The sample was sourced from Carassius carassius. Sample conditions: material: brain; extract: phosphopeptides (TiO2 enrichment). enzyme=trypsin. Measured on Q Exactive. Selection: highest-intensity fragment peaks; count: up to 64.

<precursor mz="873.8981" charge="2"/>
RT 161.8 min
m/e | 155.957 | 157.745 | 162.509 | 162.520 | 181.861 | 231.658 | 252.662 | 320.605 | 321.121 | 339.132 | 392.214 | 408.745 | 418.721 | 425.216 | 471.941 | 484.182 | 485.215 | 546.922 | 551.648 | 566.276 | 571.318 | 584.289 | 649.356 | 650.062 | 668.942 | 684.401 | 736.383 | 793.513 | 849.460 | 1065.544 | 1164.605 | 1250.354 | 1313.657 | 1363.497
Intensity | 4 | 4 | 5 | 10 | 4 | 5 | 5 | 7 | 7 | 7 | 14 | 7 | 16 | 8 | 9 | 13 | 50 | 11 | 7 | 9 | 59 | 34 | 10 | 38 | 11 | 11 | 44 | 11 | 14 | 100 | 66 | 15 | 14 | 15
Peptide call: GMVS(+79.97)GAVSEISSAVTGSK
P(correct): 90%
Calculated monoisotopic mass: 1745.7907 Da | Precursor mass error: -5.2 ppm | Explained intensity: 51% | Bond coverage: 6 of 17
Ion assignments: y4 = 392.214 | b6-H3PO4 = 485.215 | b7-H3PO4 = 584.289 | y7 = 649.356 | y8 = 736.383 | y9 = 849.460 | y11 = 1065.544 | y12 = 1164.605